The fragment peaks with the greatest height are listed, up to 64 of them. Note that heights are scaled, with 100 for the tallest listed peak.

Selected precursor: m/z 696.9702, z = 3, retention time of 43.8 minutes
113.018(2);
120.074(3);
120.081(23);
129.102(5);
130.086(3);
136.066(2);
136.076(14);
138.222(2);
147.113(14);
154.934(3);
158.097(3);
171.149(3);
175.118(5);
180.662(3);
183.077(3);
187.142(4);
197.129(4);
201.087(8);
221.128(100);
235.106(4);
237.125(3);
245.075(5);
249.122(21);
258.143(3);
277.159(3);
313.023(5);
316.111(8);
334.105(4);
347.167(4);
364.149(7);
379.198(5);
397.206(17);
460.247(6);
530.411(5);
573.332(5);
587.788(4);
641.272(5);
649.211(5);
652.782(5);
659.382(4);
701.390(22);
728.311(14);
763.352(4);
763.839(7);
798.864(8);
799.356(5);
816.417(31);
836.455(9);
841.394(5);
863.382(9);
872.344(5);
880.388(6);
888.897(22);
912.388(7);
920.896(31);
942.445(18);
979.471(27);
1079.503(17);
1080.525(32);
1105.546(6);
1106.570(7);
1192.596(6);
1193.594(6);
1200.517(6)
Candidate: TFDEAM[Oxidation]ADLHTLSEDSYK 99%
PTMs: oxidation on M6; Elemental formula: C89H133N21O35S; Theoretical neutral mass: 2087.8994 Da; Error: -5.1 ppm; Protein's organism: Homo sapiens; Observed mass: 2087.889 Da; Stretches of unproven order: T1-F2, M6-D8, E14-D15, S16-Y17
Identified fragments:
- imm F, 120.081
- y1-18, 129.102
- y1-17, 130.086
- imm Y, 136.076
- y1, 147.113
- int EA-18, 183.077
- int EA, 201.087
- a2, 221.128
- int DE, 245.075
- b2, 249.122
- int DEA, 316.111
- int M[Oxidation]AD, 334.105
- b3, 364.149
- y3-18, 379.198
- y3, 397.206
- y10-18^2, 587.788
- y5, 641.272
- y6, 728.311
- y13^2, 763.352
- y14^2, 798.864
- y7, 841.394
- y15^2, 863.382
- y16-64^2, 888.897
- y16-17^2, 912.388
- y16^2, 920.896
- y8, 942.445
- y9, 1079.503
- y10, 1192.596
- y10 13C, 1193.594

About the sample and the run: Sample from Homo sapiens. Peptides were fragmented with HCD.